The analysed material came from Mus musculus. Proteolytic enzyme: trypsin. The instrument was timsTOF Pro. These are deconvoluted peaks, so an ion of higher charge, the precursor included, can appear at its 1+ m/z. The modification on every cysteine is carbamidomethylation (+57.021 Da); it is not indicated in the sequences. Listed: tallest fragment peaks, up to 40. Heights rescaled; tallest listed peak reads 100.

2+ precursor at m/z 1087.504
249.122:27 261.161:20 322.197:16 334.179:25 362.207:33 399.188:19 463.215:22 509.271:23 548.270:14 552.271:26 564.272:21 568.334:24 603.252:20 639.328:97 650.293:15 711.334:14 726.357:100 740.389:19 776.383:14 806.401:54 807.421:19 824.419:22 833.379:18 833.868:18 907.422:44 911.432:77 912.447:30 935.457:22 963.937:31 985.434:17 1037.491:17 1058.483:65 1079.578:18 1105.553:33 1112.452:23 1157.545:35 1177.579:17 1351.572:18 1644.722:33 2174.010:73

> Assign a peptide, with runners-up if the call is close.
TFIFSDLEYM[Oxidation]GQSPGFYR
Match confidence: 99%

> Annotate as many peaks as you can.
249.12 b2 | 261.16 internal FI | 362.21 b3 | 463.22 internal IFSD | 509.27 b4 | 639.33 y5 | 711.33 b6 | 726.36 y6 | 806.40 b7-H2O | 824.42 b7 | 833.38 y14²⁺ | 911.43 y8 | 935.46 b8-H2O | 1058.48 y9

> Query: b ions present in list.
b2, b3, b4, b6 and b7.

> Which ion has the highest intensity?
You are looking at y6 at m/z 726.357, which corresponds to the last 6 residues (SPGFYR), charge 1+.

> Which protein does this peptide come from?
Tryptophan--tRNA ligase, cytoplasmic (Wars1, P32921), residues 236 to 253.